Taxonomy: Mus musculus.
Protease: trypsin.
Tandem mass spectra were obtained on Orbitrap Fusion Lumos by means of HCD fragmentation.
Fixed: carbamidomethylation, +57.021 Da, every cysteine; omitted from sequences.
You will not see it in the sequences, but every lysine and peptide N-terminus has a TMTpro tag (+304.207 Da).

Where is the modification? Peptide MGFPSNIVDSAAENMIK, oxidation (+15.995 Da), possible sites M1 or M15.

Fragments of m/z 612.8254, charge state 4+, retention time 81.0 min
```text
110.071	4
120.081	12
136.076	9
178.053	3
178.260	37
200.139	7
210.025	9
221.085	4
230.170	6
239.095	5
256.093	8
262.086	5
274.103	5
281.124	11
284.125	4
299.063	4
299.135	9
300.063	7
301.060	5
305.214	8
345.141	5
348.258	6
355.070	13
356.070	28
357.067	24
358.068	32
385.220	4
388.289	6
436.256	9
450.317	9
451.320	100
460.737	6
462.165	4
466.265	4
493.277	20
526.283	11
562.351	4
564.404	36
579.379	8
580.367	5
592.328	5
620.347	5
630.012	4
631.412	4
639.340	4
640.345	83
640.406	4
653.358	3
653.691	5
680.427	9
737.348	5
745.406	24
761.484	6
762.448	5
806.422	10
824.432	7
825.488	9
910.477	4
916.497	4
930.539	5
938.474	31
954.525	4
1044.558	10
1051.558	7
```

The answer is M15, corresponding to MGFPSNIVDSAAENM(ox)IK. Compatible with b2 at 493.277, b3 at 640.345 and b6 at 938.474: M15. Not compatible: M1.

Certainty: almost certain, 99%
Marked peaks:
- 451.320: y1
- 564.404: y2
- 825.488: y4
- 954.525: y5
- 436.256: b1
- 493.277: b2
- 640.345: b3
- 824.432: b5
- 938.474: b6
- 1051.558: b7
- 761.484: y4-CH4SO
- 806.422: b5-H2O
- 910.477: a6
- 256.093: int(DSA-H2O)
- 262.086: int(NM(ox))
- 274.103: int(DSA)
- 281.124: int(PSN-H2O)
- 299.135: int(PSN)
- 345.141: int(DSAA)
- 462.165: int(AENM(ox))
- 120.081: immonium F
- 305.214: cleaved tag